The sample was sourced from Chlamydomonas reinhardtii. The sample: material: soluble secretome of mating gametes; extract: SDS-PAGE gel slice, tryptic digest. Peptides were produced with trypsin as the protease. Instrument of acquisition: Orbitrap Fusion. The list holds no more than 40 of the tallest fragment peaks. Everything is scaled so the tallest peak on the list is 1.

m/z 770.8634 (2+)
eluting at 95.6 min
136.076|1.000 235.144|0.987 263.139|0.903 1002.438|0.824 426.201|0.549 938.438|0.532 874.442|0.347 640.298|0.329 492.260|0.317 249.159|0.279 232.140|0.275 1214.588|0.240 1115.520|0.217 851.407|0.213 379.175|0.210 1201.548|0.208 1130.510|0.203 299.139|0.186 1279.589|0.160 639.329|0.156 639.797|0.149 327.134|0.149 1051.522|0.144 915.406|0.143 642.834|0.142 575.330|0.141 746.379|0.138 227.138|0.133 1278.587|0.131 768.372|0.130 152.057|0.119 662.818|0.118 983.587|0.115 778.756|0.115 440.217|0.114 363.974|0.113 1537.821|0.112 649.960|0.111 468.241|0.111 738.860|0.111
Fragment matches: 232.140 y2 +GR, 379.175 y3 +M(ox), 492.260 y4 +L, 639.329 y5 +F, 768.372 y6 +E, 915.406 y7 +M(ox), 1002.438 y8 +S, 1115.520 y9 +L, 1278.587 y10 +Y, 639.797 y10^2, 263.139 b2 +VY, 426.201 b3 +Y, 575.330 y5-CH4SO, 851.407 y7-CH4SO, 938.438 y8-CH4SO, 1051.522 y9-CH4SO, 1214.588 y10-CH4SO, 235.144 a2, 738.860 precursor-CH4SO^2, 299.139 int(YY-CO), 327.134 int(YY), 440.217 int(YYL), 136.076 Imm-Y, 1279.589 y10 iso1
Rank 1: VYYLSM(ox)EFLM(ox)GR
Assignment confidence: 0.99
PTMs: oxidation on M6 and oxidation on M10 | Mass error: +1.3 ppm | Cleavages seen: 9 of 11 | Observed mass: 1539.712 Da | Order not fixed by the main ion series: V1-Y2, G11-R12